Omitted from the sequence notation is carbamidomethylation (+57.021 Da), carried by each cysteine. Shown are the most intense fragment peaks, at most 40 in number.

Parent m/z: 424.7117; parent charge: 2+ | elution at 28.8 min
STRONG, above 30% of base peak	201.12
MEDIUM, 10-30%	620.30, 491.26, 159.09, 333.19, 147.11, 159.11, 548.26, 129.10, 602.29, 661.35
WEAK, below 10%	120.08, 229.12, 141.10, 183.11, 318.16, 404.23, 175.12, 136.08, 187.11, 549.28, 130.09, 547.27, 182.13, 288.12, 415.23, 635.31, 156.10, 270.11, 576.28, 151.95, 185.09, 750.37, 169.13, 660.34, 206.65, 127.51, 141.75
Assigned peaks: 147.11 (y1), 333.19 (y2), 404.23 (y3), 491.26 (y4), 620.30 (y5), 229.12 (b2), 129.10 (y1-H2O), 130.09 (y1-NH3), 602.29 (y5-H2O), 201.12 (a2), 270.11 (ESA-H2O internal), 288.12 (ESA internal), 159.09 (imm W)
Candidate: DLESAWK
ID confidence: high
Also possible: none in contention
Monoisotopic mass: 847.4076 Da; Mass error: +1.5 ppm; Share of listed intensity explained: 66%; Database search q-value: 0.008; From protein: Guanyl-specific ribonuclease pgl-1 (pgl-1, Q9TZQ3); Position in protein: 337-343; Organism: Caenorhabditis elegans; Precursor neutral mass: 847.409 Da

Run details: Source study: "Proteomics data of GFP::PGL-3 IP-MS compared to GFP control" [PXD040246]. The biological source of the sample is Caenorhabditis elegans. Sample conditions: material: embryos; treatment: heat stress (26 °C); extract: GFP-Trap immunoprecipitation. The protease here was trypsin. Fragmentation was carried out by HCD, with Orbitrap Exploris 480 as the instrument.